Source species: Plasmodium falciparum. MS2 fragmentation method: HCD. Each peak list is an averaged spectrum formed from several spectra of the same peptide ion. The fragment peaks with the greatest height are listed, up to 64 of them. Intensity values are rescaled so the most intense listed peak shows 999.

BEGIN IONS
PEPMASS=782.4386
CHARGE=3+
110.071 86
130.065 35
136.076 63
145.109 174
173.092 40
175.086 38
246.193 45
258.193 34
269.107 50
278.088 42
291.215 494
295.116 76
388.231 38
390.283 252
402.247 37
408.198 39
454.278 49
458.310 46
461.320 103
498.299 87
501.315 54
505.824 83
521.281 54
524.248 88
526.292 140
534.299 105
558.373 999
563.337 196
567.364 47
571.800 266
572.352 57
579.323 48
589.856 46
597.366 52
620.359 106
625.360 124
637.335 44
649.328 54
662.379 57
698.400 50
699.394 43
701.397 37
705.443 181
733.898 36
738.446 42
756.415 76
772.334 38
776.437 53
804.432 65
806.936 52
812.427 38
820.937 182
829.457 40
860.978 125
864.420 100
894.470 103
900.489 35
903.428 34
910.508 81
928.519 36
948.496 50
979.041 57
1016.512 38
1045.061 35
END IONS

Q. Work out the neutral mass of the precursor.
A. The expression (m/z − 1.00728) × 3 evaluates to 2344.294 Da.

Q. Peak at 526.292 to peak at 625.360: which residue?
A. Measured gap 99.068 versus residue mass 99.068: a match to valine (V).

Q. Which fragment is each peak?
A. 558.373 y4 | 291.215 y1 | 390.283 y2 | 563.337 b7²⁺ | 820.937 b12²⁺ | 705.443 y5 | 145.109 cleaved tag | 526.292 b3 | 860.978 y13²⁺ | 625.360 b4 | 620.359 b8²⁺ | 461.320 y3 | 894.470 b13²⁺ | 498.299 a3 | 110.071 immonium H | 505.824 b6²⁺ | 910.508 y14²⁺ | 756.415 b11²⁺ | 804.432 y12²⁺ | 979.041 y15²⁺ | 501.315 internal IK(+144.10)D | 776.437 precursor-H2O³⁺ | 597.366 a4 | 269.107 internal MH | 699.394 b10²⁺ | 738.446 b5 | 388.231 internal K(+144.10)D | 812.427 b12-NH3²⁺ | 258.193 b1

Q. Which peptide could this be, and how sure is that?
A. (+144.10)-IMHVIK(+144.10)DNTGNEFPAVK(+144.10)
Confidence: 99%

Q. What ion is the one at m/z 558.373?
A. Assignment for m/z 558.373: y4, i.e. the last 4 residues (PAVK), charge 1+.

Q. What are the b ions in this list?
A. b1, b3, b4, b5, b6, b7, b8, b10, b11, b12 and b13.

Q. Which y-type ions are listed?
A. y1, y2, y3, y4, y5, y12, y13, y14 and y15.